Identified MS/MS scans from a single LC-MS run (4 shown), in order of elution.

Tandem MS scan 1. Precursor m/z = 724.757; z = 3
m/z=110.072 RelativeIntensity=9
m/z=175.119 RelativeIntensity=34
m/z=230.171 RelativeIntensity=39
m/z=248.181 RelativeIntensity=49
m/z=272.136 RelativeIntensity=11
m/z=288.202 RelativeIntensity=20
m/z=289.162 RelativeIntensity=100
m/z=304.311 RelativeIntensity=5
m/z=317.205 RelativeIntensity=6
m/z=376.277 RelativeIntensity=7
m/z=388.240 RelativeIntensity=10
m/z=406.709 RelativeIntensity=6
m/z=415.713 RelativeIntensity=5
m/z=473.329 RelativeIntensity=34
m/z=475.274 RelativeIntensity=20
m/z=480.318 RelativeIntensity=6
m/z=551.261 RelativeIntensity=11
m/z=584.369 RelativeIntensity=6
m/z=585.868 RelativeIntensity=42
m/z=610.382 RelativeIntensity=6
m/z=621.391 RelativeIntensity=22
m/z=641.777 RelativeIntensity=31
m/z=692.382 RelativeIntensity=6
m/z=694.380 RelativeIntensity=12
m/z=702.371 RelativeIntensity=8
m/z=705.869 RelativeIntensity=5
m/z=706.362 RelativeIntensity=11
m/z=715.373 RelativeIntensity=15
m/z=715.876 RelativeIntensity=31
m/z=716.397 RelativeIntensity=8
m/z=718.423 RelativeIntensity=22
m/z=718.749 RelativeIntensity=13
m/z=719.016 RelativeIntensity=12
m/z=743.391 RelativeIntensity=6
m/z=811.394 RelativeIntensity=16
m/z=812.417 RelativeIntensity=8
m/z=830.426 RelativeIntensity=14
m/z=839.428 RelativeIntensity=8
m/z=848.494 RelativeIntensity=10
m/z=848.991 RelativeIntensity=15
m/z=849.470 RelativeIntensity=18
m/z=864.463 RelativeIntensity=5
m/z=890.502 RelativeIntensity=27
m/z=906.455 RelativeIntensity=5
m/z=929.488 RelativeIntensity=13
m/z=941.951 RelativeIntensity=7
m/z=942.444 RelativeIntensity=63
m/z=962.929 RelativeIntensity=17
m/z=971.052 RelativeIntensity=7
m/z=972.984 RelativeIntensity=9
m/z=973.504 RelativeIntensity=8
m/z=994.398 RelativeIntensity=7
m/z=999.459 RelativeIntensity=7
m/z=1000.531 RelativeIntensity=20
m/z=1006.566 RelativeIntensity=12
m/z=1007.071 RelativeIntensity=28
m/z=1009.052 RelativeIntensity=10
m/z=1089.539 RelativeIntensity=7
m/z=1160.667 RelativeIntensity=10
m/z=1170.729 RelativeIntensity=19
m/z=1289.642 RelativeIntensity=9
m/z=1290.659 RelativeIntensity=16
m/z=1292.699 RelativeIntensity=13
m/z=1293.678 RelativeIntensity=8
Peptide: (+229.16)-SASPGNSVAPNK(+229.16)EPK(+229.16) via the M+2 peak - 0.99
From protein: AFG3 (ATPase family gene 3)-like 1 (Afg3l1, A0A8I6GMC1); Protein positions: 107-121; Order not fixed by the main ion series: P4-N6, P10-N11, K12-E13
Assigned peaks:
m/z=110.072 RelativeIntensity=9 label=n/a
m/z=175.119 RelativeIntensity=34 label=n/a
m/z=230.171 RelativeIntensity=39 label=intact tag
m/z=248.181 RelativeIntensity=49 label=n/a
m/z=272.136 RelativeIntensity=11 label=n/a
m/z=288.202 RelativeIntensity=20 label=n/a
m/z=289.162 RelativeIntensity=100 label=n/a
m/z=304.311 RelativeIntensity=5 label=n/a
m/z=317.205 RelativeIntensity=6 label=b1
m/z=376.277 RelativeIntensity=7 label=y1
m/z=388.240 RelativeIntensity=10 label=b2
m/z=406.709 RelativeIntensity=6 label=n/a
m/z=415.713 RelativeIntensity=5 label=n/a
m/z=473.329 RelativeIntensity=34 label=y2
m/z=475.274 RelativeIntensity=20 label=b3
m/z=480.318 RelativeIntensity=6 label=y4++
m/z=551.261 RelativeIntensity=11 label=n/a
m/z=584.369 RelativeIntensity=6 label=y3-H2O
m/z=585.868 RelativeIntensity=42 label=y6++
m/z=610.382 RelativeIntensity=6 label=n/a
m/z=621.391 RelativeIntensity=22 label=y7++
m/z=641.777 RelativeIntensity=31 label=n/a
m/z=692.382 RelativeIntensity=6 label=n/a
m/z=694.380 RelativeIntensity=12 label=n/a
m/z=702.371 RelativeIntensity=8 label=n/a
m/z=705.869 RelativeIntensity=5 label=n/a
m/z=706.362 RelativeIntensity=11 label=n/a
m/z=715.373 RelativeIntensity=15 label=n/a
m/z=715.876 RelativeIntensity=31 label=n/a
m/z=716.397 RelativeIntensity=8 label=n/a
m/z=718.423 RelativeIntensity=22 label=prec-NH3+++
m/z=718.749 RelativeIntensity=13 label=n/a
m/z=719.016 RelativeIntensity=12 label=n/a
m/z=743.391 RelativeIntensity=6 label=b6
m/z=811.394 RelativeIntensity=16 label=n/a
m/z=812.417 RelativeIntensity=8 label=b7-H2O
m/z=830.426 RelativeIntensity=14 label=b7
m/z=839.428 RelativeIntensity=8 label=n/a
m/z=848.494 RelativeIntensity=10 label=y12++
m/z=848.991 RelativeIntensity=15 label=y12++ iso1
m/z=849.470 RelativeIntensity=18 label=b13++
m/z=864.463 RelativeIntensity=5 label=n/a
m/z=890.502 RelativeIntensity=27 label=n/a
m/z=906.455 RelativeIntensity=5 label=n/a
m/z=929.488 RelativeIntensity=13 label=b8
m/z=941.951 RelativeIntensity=7 label=n/a
m/z=942.444 RelativeIntensity=63 label=n/a
m/z=962.929 RelativeIntensity=17 label=n/a
m/z=971.052 RelativeIntensity=7 label=n/a
m/z=972.984 RelativeIntensity=9 label=n/a
m/z=973.504 RelativeIntensity=8 label=n/a
m/z=994.398 RelativeIntensity=7 label=n/a
m/z=999.459 RelativeIntensity=7 label=n/a
m/z=1000.531 RelativeIntensity=20 label=b9
m/z=1006.566 RelativeIntensity=12 label=n/a
m/z=1007.071 RelativeIntensity=28 label=n/a
m/z=1009.052 RelativeIntensity=10 label=n/a
m/z=1089.539 RelativeIntensity=7 label=n/a
m/z=1160.667 RelativeIntensity=10 label=n/a
m/z=1170.729 RelativeIntensity=19 label=y6
m/z=1289.642 RelativeIntensity=9 label=n/a
m/z=1290.659 RelativeIntensity=16 label=n/a
m/z=1292.699 RelativeIntensity=13 label=n/a
m/z=1293.678 RelativeIntensity=8 label=n/a

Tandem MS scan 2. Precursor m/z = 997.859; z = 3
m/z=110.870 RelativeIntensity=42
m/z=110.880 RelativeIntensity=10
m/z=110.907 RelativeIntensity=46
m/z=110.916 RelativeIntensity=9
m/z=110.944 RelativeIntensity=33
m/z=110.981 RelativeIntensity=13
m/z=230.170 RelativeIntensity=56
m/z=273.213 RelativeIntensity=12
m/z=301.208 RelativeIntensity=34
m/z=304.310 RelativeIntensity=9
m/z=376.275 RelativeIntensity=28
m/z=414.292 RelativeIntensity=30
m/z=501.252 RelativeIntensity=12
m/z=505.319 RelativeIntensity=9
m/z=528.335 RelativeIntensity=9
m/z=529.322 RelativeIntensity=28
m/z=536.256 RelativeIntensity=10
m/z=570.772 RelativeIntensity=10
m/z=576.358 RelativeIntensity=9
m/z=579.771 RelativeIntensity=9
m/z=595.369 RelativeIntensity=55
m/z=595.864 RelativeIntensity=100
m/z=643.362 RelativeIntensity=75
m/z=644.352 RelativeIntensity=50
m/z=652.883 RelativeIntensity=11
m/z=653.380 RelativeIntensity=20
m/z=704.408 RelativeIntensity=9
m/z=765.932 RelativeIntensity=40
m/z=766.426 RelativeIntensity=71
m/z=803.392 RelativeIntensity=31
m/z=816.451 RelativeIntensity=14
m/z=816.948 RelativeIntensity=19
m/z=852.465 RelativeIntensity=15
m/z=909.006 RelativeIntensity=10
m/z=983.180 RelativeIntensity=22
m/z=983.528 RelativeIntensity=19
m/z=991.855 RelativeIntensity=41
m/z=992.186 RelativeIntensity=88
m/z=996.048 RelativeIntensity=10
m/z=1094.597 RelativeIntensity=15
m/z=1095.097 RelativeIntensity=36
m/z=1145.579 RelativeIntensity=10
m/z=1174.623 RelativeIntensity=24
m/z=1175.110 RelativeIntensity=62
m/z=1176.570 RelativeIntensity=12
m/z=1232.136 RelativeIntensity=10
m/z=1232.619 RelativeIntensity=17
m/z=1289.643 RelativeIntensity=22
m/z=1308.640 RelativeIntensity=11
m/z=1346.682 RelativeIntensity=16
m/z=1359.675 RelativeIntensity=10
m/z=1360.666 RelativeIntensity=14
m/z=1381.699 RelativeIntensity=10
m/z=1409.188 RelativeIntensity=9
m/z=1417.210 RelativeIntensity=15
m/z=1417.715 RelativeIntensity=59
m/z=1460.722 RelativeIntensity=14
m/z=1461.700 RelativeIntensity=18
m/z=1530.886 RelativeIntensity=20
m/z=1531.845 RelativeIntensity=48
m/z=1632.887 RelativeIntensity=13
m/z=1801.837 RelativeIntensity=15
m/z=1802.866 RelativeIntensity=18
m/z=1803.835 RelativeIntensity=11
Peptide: (+229.16)-AINDC(+57.02)PTSSLATPEDK(+229.16)EQAQ(+0.98)K(+229.16) - 0.98
Order not fixed by the main ion series: P6-T7, P13-E14, K16-E17
Assigned peaks:
m/z=110.870 RelativeIntensity=42 label=n/a
m/z=110.880 RelativeIntensity=10 label=n/a
m/z=110.907 RelativeIntensity=46 label=n/a
m/z=110.916 RelativeIntensity=9 label=n/a
m/z=110.944 RelativeIntensity=33 label=n/a
m/z=110.981 RelativeIntensity=13 label=n/a
m/z=230.170 RelativeIntensity=56 label=intact tag
m/z=273.213 RelativeIntensity=12 label=a1
m/z=301.208 RelativeIntensity=34 label=b1
m/z=304.310 RelativeIntensity=9 label=n/a
m/z=376.275 RelativeIntensity=28 label=y1
m/z=414.292 RelativeIntensity=30 label=b2
m/z=501.252 RelativeIntensity=12 label=n/a
m/z=505.319 RelativeIntensity=9 label=y2
m/z=528.335 RelativeIntensity=9 label=b3
m/z=529.322 RelativeIntensity=28 label=n/a
m/z=536.256 RelativeIntensity=10 label=n/a
m/z=570.772 RelativeIntensity=10 label=n/a
m/z=576.358 RelativeIntensity=9 label=y3
m/z=579.771 RelativeIntensity=9 label=n/a
m/z=595.369 RelativeIntensity=55 label=n/a
m/z=595.864 RelativeIntensity=100 label=y6++
m/z=643.362 RelativeIntensity=75 label=b4
m/z=644.352 RelativeIntensity=50 label=n/a
m/z=652.883 RelativeIntensity=11 label=n/a
m/z=653.380 RelativeIntensity=20 label=y7++
m/z=704.408 RelativeIntensity=9 label=y4
m/z=765.932 RelativeIntensity=40 label=n/a
m/z=766.426 RelativeIntensity=71 label=y9++
m/z=803.392 RelativeIntensity=31 label=b5
m/z=816.451 RelativeIntensity=14 label=n/a
m/z=816.948 RelativeIntensity=19 label=y10++
m/z=852.465 RelativeIntensity=15 label=y11++
m/z=909.006 RelativeIntensity=10 label=y12++
m/z=983.180 RelativeIntensity=22 label=n/a
m/z=983.528 RelativeIntensity=19 label=n/a
m/z=991.855 RelativeIntensity=41 label=prec-H2O+++
m/z=992.186 RelativeIntensity=88 label=prec-NH3+++
m/z=996.048 RelativeIntensity=10 label=y14++
m/z=1094.597 RelativeIntensity=15 label=n/a
m/z=1095.097 RelativeIntensity=36 label=y16++
m/z=1145.579 RelativeIntensity=10 label=n/a
m/z=1174.623 RelativeIntensity=24 label=n/a
m/z=1175.110 RelativeIntensity=62 label=y17++
m/z=1176.570 RelativeIntensity=12 label=n/a
m/z=1232.136 RelativeIntensity=10 label=n/a
m/z=1232.619 RelativeIntensity=17 label=y18++
m/z=1289.643 RelativeIntensity=22 label=y19++
m/z=1308.640 RelativeIntensity=11 label=b20++
m/z=1346.682 RelativeIntensity=16 label=n/a
m/z=1359.675 RelativeIntensity=10 label=b11
m/z=1360.666 RelativeIntensity=14 label=n/a
m/z=1381.699 RelativeIntensity=10 label=n/a
m/z=1409.188 RelativeIntensity=9 label=n/a
m/z=1417.210 RelativeIntensity=15 label=n/a
m/z=1417.715 RelativeIntensity=59 label=n/a
m/z=1460.722 RelativeIntensity=14 label=b12
m/z=1461.700 RelativeIntensity=18 label=n/a
m/z=1530.886 RelativeIntensity=20 label=n/a
m/z=1531.845 RelativeIntensity=48 label=y9
m/z=1632.887 RelativeIntensity=13 label=y10
m/z=1801.837 RelativeIntensity=15 label=b15
m/z=1802.866 RelativeIntensity=18 label=n/a
m/z=1803.835 RelativeIntensity=11 label=n/a

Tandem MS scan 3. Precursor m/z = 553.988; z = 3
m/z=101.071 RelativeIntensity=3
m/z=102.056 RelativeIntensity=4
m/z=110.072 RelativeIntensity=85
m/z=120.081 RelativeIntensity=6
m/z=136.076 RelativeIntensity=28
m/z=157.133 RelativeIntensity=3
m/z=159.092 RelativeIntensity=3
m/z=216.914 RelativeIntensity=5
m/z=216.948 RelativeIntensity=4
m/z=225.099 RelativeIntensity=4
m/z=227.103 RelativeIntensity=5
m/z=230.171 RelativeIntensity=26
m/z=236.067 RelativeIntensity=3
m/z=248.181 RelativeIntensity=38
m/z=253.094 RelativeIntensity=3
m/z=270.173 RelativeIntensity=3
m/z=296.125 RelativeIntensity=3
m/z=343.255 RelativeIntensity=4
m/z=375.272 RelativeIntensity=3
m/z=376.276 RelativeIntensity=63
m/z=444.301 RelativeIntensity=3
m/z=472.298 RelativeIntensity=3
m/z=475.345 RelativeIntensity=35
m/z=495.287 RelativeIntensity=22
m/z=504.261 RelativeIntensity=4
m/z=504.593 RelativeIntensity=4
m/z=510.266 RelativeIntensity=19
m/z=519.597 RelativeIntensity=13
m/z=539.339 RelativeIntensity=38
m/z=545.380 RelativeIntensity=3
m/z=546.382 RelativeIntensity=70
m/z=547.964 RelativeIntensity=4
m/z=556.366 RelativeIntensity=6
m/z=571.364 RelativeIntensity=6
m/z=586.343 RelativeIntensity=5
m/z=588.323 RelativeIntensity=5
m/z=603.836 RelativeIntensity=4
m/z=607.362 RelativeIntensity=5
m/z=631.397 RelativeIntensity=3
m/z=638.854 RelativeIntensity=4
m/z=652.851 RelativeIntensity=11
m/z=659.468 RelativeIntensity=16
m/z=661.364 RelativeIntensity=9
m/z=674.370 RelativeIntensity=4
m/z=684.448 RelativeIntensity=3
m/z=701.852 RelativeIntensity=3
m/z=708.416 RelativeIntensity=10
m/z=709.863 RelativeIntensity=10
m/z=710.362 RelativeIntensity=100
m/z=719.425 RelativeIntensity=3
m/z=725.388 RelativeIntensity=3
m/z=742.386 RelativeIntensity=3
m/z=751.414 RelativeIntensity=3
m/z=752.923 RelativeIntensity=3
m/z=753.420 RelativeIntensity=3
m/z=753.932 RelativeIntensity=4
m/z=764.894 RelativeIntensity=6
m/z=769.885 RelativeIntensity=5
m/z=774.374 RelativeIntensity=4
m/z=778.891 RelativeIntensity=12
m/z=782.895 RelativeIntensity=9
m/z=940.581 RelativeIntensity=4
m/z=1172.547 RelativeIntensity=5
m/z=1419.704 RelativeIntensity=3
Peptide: (+229.16)-ITYTPESVYK(+229.16) via the M+1 peak - 0.98
From protein: Schlafen family member 5 (Slfn5, A0A096MK60); Protein positions: 436-445; Order not fixed by the main ion series: P5-V8
Assigned peaks:
m/z=101.071 RelativeIntensity=3 label=n/a
m/z=102.056 RelativeIntensity=4 label=E immonium
m/z=110.072 RelativeIntensity=85 label=n/a
m/z=120.081 RelativeIntensity=6 label=n/a
m/z=136.076 RelativeIntensity=28 label=Y immonium
m/z=157.133 RelativeIntensity=3 label=n/a
m/z=159.092 RelativeIntensity=3 label=n/a
m/z=216.914 RelativeIntensity=5 label=n/a
m/z=216.948 RelativeIntensity=4 label=n/a
m/z=225.099 RelativeIntensity=4 label=n/a
m/z=227.103 RelativeIntensity=5 label=n/a
m/z=230.171 RelativeIntensity=26 label=intact tag
m/z=236.067 RelativeIntensity=3 label=n/a
m/z=248.181 RelativeIntensity=38 label=n/a
m/z=253.094 RelativeIntensity=3 label=n/a
m/z=270.173 RelativeIntensity=3 label=y2++
m/z=296.125 RelativeIntensity=3 label=n/a
m/z=343.255 RelativeIntensity=4 label=b1
m/z=375.272 RelativeIntensity=3 label=n/a
m/z=376.276 RelativeIntensity=63 label=y1
m/z=444.301 RelativeIntensity=3 label=b2
m/z=472.298 RelativeIntensity=3 label=n/a
m/z=475.345 RelativeIntensity=35 label=n/a
m/z=495.287 RelativeIntensity=22 label=n/a
m/z=504.261 RelativeIntensity=4 label=n/a
m/z=504.593 RelativeIntensity=4 label=n/a
m/z=510.266 RelativeIntensity=19 label=n/a
m/z=519.597 RelativeIntensity=13 label=n/a
m/z=539.339 RelativeIntensity=38 label=y2
m/z=545.380 RelativeIntensity=3 label=n/a
m/z=546.382 RelativeIntensity=70 label=n/a
m/z=547.964 RelativeIntensity=4 label=n/a
m/z=556.366 RelativeIntensity=6 label=n/a
m/z=571.364 RelativeIntensity=6 label=n/a
m/z=586.343 RelativeIntensity=5 label=n/a
m/z=588.323 RelativeIntensity=5 label=n/a
m/z=603.836 RelativeIntensity=4 label=n/a
m/z=607.362 RelativeIntensity=5 label=b3
m/z=631.397 RelativeIntensity=3 label=n/a
m/z=638.854 RelativeIntensity=4 label=n/a
m/z=652.851 RelativeIntensity=11 label=n/a
m/z=659.468 RelativeIntensity=16 label=n/a
m/z=661.364 RelativeIntensity=9 label=n/a
m/z=674.370 RelativeIntensity=4 label=n/a
m/z=684.448 RelativeIntensity=3 label=n/a
m/z=701.852 RelativeIntensity=3 label=n/a
m/z=708.416 RelativeIntensity=10 label=b4
m/z=709.863 RelativeIntensity=10 label=n/a
m/z=710.362 RelativeIntensity=100 label=n/a
m/z=719.425 RelativeIntensity=3 label=n/a
m/z=725.388 RelativeIntensity=3 label=n/a
m/z=742.386 RelativeIntensity=3 label=n/a
m/z=751.414 RelativeIntensity=3 label=n/a
m/z=752.923 RelativeIntensity=3 label=n/a
m/z=753.420 RelativeIntensity=3 label=n/a
m/z=753.932 RelativeIntensity=4 label=n/a
m/z=764.894 RelativeIntensity=6 label=n/a
m/z=769.885 RelativeIntensity=5 label=n/a
m/z=774.374 RelativeIntensity=4 label=n/a
m/z=778.891 RelativeIntensity=12 label=n/a
m/z=782.895 RelativeIntensity=9 label=n/a
m/z=940.581 RelativeIntensity=4 label=n/a
m/z=1172.547 RelativeIntensity=5 label=n/a
m/z=1419.704 RelativeIntensity=3 label=n/a

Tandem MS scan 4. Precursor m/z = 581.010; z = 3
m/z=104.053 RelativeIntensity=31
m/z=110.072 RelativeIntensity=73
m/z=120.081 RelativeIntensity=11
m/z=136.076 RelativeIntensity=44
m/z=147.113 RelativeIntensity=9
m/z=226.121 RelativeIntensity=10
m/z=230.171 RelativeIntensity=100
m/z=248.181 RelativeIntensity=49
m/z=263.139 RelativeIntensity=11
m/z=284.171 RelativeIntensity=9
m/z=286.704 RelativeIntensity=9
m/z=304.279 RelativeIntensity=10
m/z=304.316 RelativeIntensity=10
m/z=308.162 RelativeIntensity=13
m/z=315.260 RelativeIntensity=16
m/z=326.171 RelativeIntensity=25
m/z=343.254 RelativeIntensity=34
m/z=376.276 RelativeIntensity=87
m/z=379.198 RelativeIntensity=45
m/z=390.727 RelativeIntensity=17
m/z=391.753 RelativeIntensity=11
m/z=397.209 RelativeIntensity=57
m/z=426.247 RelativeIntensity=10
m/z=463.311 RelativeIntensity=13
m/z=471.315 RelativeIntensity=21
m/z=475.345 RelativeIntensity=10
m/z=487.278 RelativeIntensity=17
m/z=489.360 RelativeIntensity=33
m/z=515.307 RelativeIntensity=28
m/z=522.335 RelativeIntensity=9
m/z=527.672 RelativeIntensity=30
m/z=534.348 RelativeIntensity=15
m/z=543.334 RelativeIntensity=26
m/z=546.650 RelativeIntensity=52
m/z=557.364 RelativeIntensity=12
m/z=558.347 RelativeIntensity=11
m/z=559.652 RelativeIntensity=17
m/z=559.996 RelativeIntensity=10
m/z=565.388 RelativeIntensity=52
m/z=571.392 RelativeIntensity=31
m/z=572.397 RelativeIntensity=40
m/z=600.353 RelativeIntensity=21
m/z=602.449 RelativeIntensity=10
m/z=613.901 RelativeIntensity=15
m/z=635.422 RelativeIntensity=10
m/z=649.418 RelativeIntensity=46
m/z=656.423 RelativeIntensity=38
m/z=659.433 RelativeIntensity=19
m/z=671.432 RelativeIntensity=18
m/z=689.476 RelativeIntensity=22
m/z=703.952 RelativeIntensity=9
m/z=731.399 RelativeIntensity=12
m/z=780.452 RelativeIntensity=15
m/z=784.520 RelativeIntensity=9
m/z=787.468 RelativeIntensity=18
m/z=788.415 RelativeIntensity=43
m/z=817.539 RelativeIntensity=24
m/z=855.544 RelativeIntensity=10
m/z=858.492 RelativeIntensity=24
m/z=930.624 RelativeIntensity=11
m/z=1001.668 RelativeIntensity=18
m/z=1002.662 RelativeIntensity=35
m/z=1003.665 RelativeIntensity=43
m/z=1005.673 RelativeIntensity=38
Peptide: (+229.16)-EQIMGPPVSPVK(+229.16) via the M+1 peak - 0.99
From protein: Deoxynucleoside triphosphate triphosphohydrolase SAMHD1 (Samhd1, D3Z898); Protein positions: 269-280; Order not fixed by the main ion series: E1-Q2, P7-V8
Assigned peaks:
m/z=104.053 RelativeIntensity=31 label=M immonium
m/z=110.072 RelativeIntensity=73 label=n/a
m/z=120.081 RelativeIntensity=11 label=n/a
m/z=136.076 RelativeIntensity=44 label=n/a
m/z=147.113 RelativeIntensity=9 label=n/a
m/z=226.121 RelativeIntensity=10 label=n/a
m/z=230.171 RelativeIntensity=100 label=intact tag
m/z=248.181 RelativeIntensity=49 label=n/a
m/z=263.139 RelativeIntensity=11 label=n/a
m/z=284.171 RelativeIntensity=9 label=n/a
m/z=286.704 RelativeIntensity=9 label=y3++
m/z=304.279 RelativeIntensity=10 label=n/a
m/z=304.316 RelativeIntensity=10 label=n/a
m/z=308.162 RelativeIntensity=13 label=n/a
m/z=315.260 RelativeIntensity=16 label=n/a
m/z=326.171 RelativeIntensity=25 label=n/a
m/z=343.254 RelativeIntensity=34 label=n/a
m/z=376.276 RelativeIntensity=87 label=y1
m/z=379.198 RelativeIntensity=45 label=n/a
m/z=390.727 RelativeIntensity=17 label=n/a
m/z=391.753 RelativeIntensity=11 label=n/a
m/z=397.209 RelativeIntensity=57 label=n/a
m/z=426.247 RelativeIntensity=10 label=n/a
m/z=463.311 RelativeIntensity=13 label=n/a
m/z=471.315 RelativeIntensity=21 label=n/a
m/z=475.345 RelativeIntensity=10 label=y2
m/z=487.278 RelativeIntensity=17 label=b2
m/z=489.360 RelativeIntensity=33 label=n/a
m/z=515.307 RelativeIntensity=28 label=n/a
m/z=522.335 RelativeIntensity=9 label=n/a
m/z=527.672 RelativeIntensity=30 label=n/a
m/z=534.348 RelativeIntensity=15 label=n/a
m/z=543.334 RelativeIntensity=26 label=n/a
m/z=546.650 RelativeIntensity=52 label=n/a
m/z=557.364 RelativeIntensity=12 label=n/a
m/z=558.347 RelativeIntensity=11 label=n/a
m/z=559.652 RelativeIntensity=17 label=n/a
m/z=559.996 RelativeIntensity=10 label=n/a
m/z=565.388 RelativeIntensity=52 label=n/a
m/z=571.392 RelativeIntensity=31 label=n/a
m/z=572.397 RelativeIntensity=40 label=y3
m/z=600.353 RelativeIntensity=21 label=b3
m/z=602.449 RelativeIntensity=10 label=n/a
m/z=613.901 RelativeIntensity=15 label=n/a
m/z=635.422 RelativeIntensity=10 label=n/a
m/z=649.418 RelativeIntensity=46 label=n/a
m/z=656.423 RelativeIntensity=38 label=n/a
m/z=659.433 RelativeIntensity=19 label=y4
m/z=671.432 RelativeIntensity=18 label=n/a
m/z=689.476 RelativeIntensity=22 label=n/a
m/z=703.952 RelativeIntensity=9 label=n/a
m/z=731.399 RelativeIntensity=12 label=b4
m/z=780.452 RelativeIntensity=15 label=n/a
m/z=784.520 RelativeIntensity=9 label=n/a
m/z=787.468 RelativeIntensity=18 label=n/a
m/z=788.415 RelativeIntensity=43 label=b5
m/z=817.539 RelativeIntensity=24 label=n/a
m/z=855.544 RelativeIntensity=10 label=y6
m/z=858.492 RelativeIntensity=24 label=n/a
m/z=930.624 RelativeIntensity=11 label=n/a
m/z=1001.668 RelativeIntensity=18 label=n/a
m/z=1002.662 RelativeIntensity=35 label=n/a
m/z=1003.665 RelativeIntensity=43 label=n/a
m/z=1005.673 RelativeIntensity=38 label=n/a

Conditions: The sample was sourced from Rattus norvegicus. Recorded for this sample: material: adenohypophysis; multiplexed conditions: negative control and GnRH (gonadorelin) treated. The peptides result from digestion with trypsin. Fragmentation by HCD; spectra measured on Q Exactive HF.